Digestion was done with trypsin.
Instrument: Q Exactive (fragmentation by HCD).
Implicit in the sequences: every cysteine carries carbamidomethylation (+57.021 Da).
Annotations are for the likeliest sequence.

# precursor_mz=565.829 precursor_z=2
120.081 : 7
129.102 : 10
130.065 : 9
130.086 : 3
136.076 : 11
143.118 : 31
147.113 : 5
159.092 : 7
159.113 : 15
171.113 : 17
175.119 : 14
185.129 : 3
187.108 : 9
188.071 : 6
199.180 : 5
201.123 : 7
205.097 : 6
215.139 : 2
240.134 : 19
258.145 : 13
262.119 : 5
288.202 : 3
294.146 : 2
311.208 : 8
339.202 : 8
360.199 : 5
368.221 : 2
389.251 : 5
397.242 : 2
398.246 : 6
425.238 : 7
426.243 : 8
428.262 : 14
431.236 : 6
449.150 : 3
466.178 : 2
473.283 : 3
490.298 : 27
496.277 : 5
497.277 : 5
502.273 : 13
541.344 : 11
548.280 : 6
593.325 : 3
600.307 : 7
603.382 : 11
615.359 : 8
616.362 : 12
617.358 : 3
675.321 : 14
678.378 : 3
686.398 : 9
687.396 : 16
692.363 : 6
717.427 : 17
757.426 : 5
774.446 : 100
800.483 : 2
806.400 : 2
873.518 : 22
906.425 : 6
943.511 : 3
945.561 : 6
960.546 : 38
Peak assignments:
ion	m/z
y1	175.119
y2	288.202
y3	389.251
y4	490.298
y5	603.382
y6	717.427
y7	774.446
y8	873.518
y9	960.546
b2	171.113
b3	258.145
y7-NH3	757.426
y9-NH3	943.511
b3-H2O	240.134
b4-H2O	339.202
a2	143.118
internal SV-CO	159.113
internal SV	187.108
internal LS	201.123
internal IT	215.139
Proposed sequence: GLSVGNITTLR - 99%
Molecular formula: C48H87N15O16
Calculated mass: 1129.6455 Da
Cleavages seen: 9 of 10
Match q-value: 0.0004
Order not shown by the fragments: G1-L2